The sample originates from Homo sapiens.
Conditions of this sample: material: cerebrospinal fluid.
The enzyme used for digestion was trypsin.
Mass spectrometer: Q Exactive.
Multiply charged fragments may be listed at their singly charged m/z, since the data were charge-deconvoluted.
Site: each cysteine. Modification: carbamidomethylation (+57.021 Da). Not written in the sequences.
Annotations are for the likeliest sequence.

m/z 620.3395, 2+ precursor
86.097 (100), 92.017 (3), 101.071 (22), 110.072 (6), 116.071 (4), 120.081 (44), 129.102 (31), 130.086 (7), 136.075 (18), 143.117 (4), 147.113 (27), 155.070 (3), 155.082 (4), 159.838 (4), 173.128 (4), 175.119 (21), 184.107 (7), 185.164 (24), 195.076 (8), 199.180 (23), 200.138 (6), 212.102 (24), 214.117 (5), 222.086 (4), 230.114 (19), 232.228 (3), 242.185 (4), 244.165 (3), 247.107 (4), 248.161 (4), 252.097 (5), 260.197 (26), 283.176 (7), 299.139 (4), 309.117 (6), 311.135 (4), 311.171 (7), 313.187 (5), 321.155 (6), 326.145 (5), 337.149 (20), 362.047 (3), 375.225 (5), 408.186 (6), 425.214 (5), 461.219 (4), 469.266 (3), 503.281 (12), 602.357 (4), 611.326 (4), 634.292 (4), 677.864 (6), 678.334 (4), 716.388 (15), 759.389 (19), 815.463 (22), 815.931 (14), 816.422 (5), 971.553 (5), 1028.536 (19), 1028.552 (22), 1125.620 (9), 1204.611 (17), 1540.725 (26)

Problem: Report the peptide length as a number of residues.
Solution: 13 residues.

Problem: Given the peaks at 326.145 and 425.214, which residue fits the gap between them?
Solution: Subtraction gives 99.069, which matches the residue mass of valine (V) (99.068).

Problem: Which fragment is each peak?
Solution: 147.113 is y1, 260.197 is y2, 375.225 is y3, 503.281 is y5, 602.357 is y6, 716.388 is y7, 815.463 is y8, 971.553 is y10, 1125.620 is y12, 212.102 is b2, 326.145 is b4, 425.214 is b5, 129.102 is y1-H2O, 130.086 is y1-NH3, 242.185 is y2-H2O, 195.076 is b2-NH3, 252.097 is b3-NH3, 309.117 is b4-NH3, 408.186 is b5-NH3, 184.107 is a2, 611.326 is prec-H2O²⁺, 214.117 is int(GGV), 311.171 is int(PGGV), 313.187 is int(VVN), 86.097 is imm L/I

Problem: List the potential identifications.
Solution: NPGGVVNVGADIK
Assignment confidence: confident

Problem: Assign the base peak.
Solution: m/z 86.097 = imm L/I; the immonium ion of leucine or isoleucine.

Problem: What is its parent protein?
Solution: Receptor-type tyrosine-protein phosphatase-like N (PTPRN, Q16849), residues 374 to 386.

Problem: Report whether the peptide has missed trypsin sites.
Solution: No.